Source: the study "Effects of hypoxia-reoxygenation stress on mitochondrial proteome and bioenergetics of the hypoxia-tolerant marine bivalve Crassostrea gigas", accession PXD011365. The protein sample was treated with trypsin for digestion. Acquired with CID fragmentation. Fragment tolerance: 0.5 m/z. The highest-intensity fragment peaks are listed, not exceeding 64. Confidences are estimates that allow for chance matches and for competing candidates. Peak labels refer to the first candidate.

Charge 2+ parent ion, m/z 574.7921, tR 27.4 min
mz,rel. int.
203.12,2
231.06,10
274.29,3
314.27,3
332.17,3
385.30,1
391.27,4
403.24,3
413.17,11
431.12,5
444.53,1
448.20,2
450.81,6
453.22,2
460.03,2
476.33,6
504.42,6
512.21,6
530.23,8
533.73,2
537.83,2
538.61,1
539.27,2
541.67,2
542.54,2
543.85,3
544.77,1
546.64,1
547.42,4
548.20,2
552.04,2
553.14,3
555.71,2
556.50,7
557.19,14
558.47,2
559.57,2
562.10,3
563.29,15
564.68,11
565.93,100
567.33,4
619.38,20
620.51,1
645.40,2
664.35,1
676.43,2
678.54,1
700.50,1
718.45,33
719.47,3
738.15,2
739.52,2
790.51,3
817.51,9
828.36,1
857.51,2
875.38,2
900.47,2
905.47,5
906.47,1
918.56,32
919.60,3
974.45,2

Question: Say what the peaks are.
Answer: a2 at 203.12 | b2 at 231.06 | y2 at 274.29 | b3-H2O at 314.27 | b3 at 332.17 | b4-H2O at 413.17 | y4 at 504.42 | b5 at 530.23 | precursor-H2O++ at 565.93 | y5 at 619.38 | y5 isotope at 620.51 | y6 at 718.45 | y6 isotope at 719.47 | y7 at 817.51 | b8-H2O at 857.51 | b8 at 875.38 | y8-H2O at 900.47 | y8 at 918.56 | y8 isotope at 919.60

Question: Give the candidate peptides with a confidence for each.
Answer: TETVVDTEVR (confidence 99%)